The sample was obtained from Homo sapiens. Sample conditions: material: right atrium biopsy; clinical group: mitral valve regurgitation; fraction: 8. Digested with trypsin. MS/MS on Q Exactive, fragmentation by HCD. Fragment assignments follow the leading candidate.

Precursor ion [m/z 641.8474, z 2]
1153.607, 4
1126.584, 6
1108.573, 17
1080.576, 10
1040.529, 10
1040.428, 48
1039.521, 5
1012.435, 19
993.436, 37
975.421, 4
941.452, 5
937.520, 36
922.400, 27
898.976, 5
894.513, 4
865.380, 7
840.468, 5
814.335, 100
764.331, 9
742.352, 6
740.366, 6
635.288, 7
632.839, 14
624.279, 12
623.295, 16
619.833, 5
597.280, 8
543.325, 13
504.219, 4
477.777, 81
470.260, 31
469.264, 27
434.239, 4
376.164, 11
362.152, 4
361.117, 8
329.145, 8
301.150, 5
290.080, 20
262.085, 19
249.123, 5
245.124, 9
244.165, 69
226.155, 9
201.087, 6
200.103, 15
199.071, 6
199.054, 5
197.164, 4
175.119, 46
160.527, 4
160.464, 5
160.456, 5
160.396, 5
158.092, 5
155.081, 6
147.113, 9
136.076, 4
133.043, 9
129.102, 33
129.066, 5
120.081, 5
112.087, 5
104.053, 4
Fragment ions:
- y1, 175.119
- y5, 543.325
- y9(2+), 477.777
- b2, 129.066
- b3, 200.103
- b4, 329.145
- b8, 740.366
- b12, 1108.573
- y1-17, 158.092
- y8-17, 840.468
- y9-17, 937.520
- y9-17(2+), 469.264
- a4, 301.150
- a12, 1080.576
- p-18(2+), 632.839
- imm(R-17), 112.087
Candidate sequences:
1) AGAEPGTRPSLAR | 90%
Formula: C53H91N19O18
Calculated monoisotopic mass: 1281.6789 Da
Matched intensity: 31%
Cleavages seen: 5 of 12
From protein: Myosin light chain kinase 3 (MYLK3, Q32MK0)
Position in protein: 420-432
Neutral mass: 1281.680 Da
Order not shown by the fragments: A1-G2, P5-R8, P9-A12